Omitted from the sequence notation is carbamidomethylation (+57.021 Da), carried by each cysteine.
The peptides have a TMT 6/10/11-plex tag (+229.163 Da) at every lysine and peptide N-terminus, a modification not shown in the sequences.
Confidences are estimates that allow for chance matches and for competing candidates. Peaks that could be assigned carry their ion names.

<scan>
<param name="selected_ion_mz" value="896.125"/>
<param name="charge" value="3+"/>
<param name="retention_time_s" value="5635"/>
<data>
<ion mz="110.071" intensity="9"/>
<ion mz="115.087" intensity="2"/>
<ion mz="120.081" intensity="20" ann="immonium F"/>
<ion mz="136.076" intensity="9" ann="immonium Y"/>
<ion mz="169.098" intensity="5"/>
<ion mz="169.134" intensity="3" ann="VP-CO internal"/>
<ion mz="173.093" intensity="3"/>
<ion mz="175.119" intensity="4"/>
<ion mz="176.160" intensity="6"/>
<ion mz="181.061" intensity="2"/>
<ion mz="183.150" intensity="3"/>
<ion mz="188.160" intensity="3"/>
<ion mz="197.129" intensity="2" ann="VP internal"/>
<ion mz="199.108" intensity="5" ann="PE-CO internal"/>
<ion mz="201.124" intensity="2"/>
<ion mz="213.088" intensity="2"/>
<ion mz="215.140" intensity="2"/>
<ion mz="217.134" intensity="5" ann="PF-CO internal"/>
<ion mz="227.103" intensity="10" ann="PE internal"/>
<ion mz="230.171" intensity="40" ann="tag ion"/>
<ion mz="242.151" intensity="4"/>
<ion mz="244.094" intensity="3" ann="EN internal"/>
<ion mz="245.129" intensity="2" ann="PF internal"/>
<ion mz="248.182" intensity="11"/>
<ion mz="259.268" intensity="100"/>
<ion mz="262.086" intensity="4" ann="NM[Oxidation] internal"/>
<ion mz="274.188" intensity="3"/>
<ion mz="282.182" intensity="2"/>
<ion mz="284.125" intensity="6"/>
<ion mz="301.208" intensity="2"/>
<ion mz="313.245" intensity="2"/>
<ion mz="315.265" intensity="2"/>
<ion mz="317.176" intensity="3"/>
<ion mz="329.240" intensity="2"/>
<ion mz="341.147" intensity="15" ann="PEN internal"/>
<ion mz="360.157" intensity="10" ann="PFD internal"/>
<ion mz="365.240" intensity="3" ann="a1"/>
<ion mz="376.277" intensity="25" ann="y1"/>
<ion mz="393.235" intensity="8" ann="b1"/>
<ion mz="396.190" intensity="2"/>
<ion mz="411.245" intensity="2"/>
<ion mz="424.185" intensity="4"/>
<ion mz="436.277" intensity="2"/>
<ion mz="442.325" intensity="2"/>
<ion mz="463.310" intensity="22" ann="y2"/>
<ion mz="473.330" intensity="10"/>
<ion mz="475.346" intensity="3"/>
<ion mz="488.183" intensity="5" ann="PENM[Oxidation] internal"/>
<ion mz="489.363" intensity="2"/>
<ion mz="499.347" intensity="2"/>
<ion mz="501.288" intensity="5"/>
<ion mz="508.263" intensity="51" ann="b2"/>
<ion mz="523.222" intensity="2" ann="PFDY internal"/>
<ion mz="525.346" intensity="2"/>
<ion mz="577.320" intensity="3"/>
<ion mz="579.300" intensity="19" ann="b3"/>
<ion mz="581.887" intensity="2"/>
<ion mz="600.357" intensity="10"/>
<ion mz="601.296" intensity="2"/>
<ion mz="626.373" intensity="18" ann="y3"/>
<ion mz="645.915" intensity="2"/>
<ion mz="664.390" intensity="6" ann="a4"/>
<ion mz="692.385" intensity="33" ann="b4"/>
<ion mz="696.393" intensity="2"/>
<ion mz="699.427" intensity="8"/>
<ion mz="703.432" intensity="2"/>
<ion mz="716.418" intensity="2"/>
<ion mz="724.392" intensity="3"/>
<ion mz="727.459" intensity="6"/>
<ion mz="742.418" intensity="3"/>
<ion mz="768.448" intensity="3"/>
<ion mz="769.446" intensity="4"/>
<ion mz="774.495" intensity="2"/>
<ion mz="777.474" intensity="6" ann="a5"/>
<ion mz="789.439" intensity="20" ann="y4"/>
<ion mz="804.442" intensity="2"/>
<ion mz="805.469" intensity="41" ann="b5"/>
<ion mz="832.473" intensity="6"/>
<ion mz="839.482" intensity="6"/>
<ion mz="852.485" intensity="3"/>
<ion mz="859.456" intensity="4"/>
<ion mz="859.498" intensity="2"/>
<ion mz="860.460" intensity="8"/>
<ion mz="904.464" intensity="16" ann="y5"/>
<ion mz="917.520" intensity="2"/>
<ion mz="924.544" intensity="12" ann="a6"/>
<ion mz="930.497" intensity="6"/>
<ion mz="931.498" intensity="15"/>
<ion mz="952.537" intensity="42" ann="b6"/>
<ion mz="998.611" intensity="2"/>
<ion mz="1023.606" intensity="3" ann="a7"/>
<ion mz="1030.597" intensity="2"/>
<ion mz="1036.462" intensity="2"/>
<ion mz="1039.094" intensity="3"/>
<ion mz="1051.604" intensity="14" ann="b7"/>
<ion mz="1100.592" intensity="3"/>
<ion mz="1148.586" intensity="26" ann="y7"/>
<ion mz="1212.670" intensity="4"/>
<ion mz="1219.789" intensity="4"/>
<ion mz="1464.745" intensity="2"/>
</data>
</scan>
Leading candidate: YN[Deamidated]AILFVPENM[Oxidation]PFDYYSK
Match confidence: 99%
Chemical formula: C122[13C]8H186N22[15N]2O35S; Intensity explained: 59%; Cleavages seen: 13 of 17; Source protein: Chaperone protein HtpG (htpG, P46208); Location: 279-296; Measured neutral mass: 2685.353 Da; Order not fixed by the main ion series: P8-M11, P12-F13

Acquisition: Source organism: Bacillus subtilis PY79. The sample: strain: PY79; material: mature spores; extract: high pH reversed-phase peptide fraction; fraction: 4. Protease used: trypsin. The instrument was Orbitrap Fusion.